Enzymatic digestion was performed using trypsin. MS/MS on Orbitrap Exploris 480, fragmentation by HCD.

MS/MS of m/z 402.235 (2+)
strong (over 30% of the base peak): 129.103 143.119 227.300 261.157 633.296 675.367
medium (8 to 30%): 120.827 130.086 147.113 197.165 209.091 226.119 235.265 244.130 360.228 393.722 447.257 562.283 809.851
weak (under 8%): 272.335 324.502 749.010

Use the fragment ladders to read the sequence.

Precursor neutral mass is 802.455 Da (m/z 402.235, charge state 2+).

y fragments, read from the C-terminus, starting with one water and one proton (19.018):
y1 147.113: +128.095 = K
y2 261.157: +114.044 = N
y3 360.228: +99.071 = V
y4 447.257: +87.029 = S
y5 562.283: +115.026 = D
y6 675.367: +113.084 = L/I
Last y ion to whole peptide (MH+): 128.10 = K

The match is the peptide KIDSVNK. Its calculated mass is 802.455 Da. The steps do not tell L from I, so the letters chosen there are not shown by the ladders.

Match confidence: 99%
Matched peaks:
- 129.103: y1-H2O
- 675.367: y6
- 261.157: y2
- 393.722: precursor-NH3 2+
- 562.283: y5
- 147.113: y1
- 130.086: y1-NH3
- 447.257: y4
- 360.228: y3
- 244.130: y2-NH3